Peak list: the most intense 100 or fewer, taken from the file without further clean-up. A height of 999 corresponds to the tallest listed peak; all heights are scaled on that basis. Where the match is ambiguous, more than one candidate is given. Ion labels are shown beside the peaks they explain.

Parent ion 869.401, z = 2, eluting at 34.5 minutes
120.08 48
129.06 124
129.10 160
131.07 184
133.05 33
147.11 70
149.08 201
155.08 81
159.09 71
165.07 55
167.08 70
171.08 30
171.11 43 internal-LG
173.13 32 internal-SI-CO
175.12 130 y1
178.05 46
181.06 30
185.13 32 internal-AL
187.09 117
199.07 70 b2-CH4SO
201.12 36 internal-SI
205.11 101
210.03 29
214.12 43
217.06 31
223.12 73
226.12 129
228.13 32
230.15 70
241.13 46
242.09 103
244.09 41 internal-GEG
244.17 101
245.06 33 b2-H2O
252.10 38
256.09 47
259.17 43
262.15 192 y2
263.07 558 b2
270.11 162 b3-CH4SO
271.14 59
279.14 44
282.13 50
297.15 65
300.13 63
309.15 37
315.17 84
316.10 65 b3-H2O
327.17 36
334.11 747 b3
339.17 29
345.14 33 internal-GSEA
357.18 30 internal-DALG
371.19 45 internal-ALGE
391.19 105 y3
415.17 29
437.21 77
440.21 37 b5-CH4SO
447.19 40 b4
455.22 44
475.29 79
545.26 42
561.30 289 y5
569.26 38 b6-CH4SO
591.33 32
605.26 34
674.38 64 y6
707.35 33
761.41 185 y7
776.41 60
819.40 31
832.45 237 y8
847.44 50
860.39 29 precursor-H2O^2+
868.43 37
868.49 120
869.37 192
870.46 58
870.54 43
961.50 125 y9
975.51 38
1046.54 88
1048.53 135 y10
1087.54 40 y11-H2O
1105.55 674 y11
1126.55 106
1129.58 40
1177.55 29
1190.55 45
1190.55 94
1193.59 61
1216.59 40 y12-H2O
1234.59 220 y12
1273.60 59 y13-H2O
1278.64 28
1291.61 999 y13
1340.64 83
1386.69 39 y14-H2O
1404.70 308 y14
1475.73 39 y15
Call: M[Oxidation]DALGEGSEASIGIESR
Chance of being right: 99%
Could also be: none
PTMs: oxidation on M1
Formula: C69H116N20O30S
Monoisotopic mass: 1736.7887 Da
Matched intensity: 58%
Backbone bonds with an ion: 14 of 16
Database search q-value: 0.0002

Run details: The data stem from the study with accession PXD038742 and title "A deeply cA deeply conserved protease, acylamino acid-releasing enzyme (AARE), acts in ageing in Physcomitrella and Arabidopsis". Proteins were subjected to digestion with trypsin. The measurements were made on Q Exactive.